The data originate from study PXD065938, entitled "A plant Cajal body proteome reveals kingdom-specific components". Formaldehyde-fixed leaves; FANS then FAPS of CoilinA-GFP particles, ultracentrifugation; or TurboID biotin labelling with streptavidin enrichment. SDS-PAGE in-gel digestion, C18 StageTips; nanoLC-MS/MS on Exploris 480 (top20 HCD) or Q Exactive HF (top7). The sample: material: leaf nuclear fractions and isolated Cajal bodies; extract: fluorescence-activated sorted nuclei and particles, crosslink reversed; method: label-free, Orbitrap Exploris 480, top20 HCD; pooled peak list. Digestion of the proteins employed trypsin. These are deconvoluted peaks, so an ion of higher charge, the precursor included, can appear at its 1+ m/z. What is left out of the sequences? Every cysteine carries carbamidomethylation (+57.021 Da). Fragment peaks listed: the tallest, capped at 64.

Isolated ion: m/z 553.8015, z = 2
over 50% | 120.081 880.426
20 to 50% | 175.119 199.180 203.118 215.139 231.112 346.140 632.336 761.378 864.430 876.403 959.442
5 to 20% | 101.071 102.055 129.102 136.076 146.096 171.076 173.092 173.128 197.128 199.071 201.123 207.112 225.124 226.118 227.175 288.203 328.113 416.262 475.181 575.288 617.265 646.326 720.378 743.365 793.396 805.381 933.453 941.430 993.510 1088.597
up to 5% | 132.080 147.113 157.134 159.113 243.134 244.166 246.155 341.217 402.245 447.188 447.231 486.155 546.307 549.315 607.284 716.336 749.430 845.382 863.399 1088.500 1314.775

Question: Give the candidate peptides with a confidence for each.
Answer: IISFAQQGSR - 0.99

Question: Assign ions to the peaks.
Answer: 101.071 Q immonium; 120.081 F immonium; 175.119 y1; 199.180 a2; 227.175 b2; 447.231 y4; 575.288 y5; 646.326 y6; 793.396 y7; 863.399 y8-NH3; 880.426 y8; 993.510 y9

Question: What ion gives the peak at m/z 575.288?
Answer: m/z 575.288 is y5: the last 5 residues (QQGSR), charge 1+.

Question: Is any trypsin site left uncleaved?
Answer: None present.

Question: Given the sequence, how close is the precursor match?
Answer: Computed m/z 553.8013, giving +0.4 ppm error.

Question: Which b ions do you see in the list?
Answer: b2.